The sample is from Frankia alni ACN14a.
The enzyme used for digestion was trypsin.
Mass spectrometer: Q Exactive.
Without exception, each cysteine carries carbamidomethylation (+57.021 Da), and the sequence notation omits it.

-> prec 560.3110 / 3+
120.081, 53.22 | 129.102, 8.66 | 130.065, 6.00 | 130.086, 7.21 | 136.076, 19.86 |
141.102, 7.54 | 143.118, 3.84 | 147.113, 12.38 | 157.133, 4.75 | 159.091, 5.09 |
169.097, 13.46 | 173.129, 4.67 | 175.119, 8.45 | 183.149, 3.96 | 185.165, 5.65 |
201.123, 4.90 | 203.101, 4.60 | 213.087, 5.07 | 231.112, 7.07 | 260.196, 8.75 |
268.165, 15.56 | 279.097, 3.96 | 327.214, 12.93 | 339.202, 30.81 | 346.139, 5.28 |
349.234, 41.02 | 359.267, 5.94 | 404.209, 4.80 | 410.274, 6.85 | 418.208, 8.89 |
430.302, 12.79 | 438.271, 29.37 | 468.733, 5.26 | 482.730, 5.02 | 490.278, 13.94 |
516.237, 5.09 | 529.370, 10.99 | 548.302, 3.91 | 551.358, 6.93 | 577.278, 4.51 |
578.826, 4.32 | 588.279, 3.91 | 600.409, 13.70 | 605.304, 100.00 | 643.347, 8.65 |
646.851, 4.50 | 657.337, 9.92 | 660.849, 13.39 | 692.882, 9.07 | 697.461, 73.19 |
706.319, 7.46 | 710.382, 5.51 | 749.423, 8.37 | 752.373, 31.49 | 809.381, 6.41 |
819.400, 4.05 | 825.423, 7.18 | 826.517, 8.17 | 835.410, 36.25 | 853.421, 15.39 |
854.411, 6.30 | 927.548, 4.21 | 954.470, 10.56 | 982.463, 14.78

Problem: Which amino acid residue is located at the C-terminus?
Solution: K, lysine.

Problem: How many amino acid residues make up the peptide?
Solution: The peptide has 15 residues.

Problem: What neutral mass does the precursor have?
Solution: Subtract 1.00728 from the m/z and multiply the result by 3: 1677.911 Da.

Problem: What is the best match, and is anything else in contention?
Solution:
  RAVYDFTEPAVAVIK, confident

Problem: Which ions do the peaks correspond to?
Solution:
ion	m/z
y1 +K	147.113
y2 +I	260.196
y3 +V	359.267
y4 +A	430.302
y5 +V	529.370
y6 +A	600.409
y7 +P	697.461
y7++	349.234
y9 +TE	927.548
b3 +RAV	327.214
b4 +Y	490.278
b5 +D	605.304
b6 +F	752.373
b7 +T	853.421
b8 +E	982.463
y1-H2O	129.102
y1-NH3	130.086
b5-NH3	588.279
b7-H2O	835.410
b7-H2O++	418.208
b8-H2O++	482.730
a7	825.423
a8	954.470
internal PA-CO	141.102
internal PA	169.097
internal PAV	268.165
internal YD	279.097
internal PAVA	339.202
internal PAVAV	438.271
internal PAVAVI	551.358
Imm-F	120.081
Imm-Y	136.076

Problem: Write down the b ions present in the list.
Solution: b3, b4, b5, b6, b7 and b8.